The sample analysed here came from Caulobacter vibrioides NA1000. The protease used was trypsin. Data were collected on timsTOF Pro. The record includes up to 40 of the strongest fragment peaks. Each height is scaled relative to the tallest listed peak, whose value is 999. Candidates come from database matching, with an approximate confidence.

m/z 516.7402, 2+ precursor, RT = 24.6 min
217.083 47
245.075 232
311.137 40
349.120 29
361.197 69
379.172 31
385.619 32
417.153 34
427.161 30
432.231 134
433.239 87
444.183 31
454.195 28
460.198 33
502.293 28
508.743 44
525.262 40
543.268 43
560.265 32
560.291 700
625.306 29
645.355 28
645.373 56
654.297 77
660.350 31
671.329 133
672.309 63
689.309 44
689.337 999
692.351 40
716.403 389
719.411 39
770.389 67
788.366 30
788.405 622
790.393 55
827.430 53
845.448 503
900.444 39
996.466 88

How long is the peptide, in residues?
8 residues long.

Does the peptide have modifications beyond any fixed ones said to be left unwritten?
No, there is none to report.

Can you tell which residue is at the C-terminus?
R (arginine).

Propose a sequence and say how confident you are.
DEVEQAWR (almost certain)

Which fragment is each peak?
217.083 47 a2
245.075 232 b2
311.137 40 unknown
349.120 29 unknown
361.197 69 y2
379.172 31 unknown
385.619 32 unknown
417.153 34 unknown
427.161 30 unknown
432.231 134 y3
433.239 87 unknown
444.183 31 unknown
454.195 28 unknown
460.198 33 unknown
502.293 28 unknown
508.743 44 unknown
525.262 40 unknown
543.268 43 y4-NH3
560.265 32 unknown
560.291 700 y4
625.306 29 unknown
645.355 28 unknown
645.373 56 unknown
654.297 77 unknown
660.350 31 unknown
671.329 133 y5-H2O
672.309 63 y5-NH3
689.309 44 unknown
689.337 999 y5
692.351 40 unknown
716.403 389 unknown
719.411 39 unknown
770.389 67 y6-H2O
788.366 30 unknown
788.405 622 y6
790.393 55 unknown
827.430 53 unknown
845.448 503 unknown
900.444 39 unknown
996.466 88 unknown

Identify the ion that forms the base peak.
At m/z 689.337: y5, corresponding to the last 5 residues (EQAWR), charge 1+.

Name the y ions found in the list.
y2, y3, y4, y5 and y6.

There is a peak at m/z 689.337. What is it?
The ion y5 accounts for m/z 689.337: the last 5 residues (EQAWR), charge 1+.

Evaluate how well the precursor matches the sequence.
Theory gives m/z 516.7409; the error is then -1.3 ppm.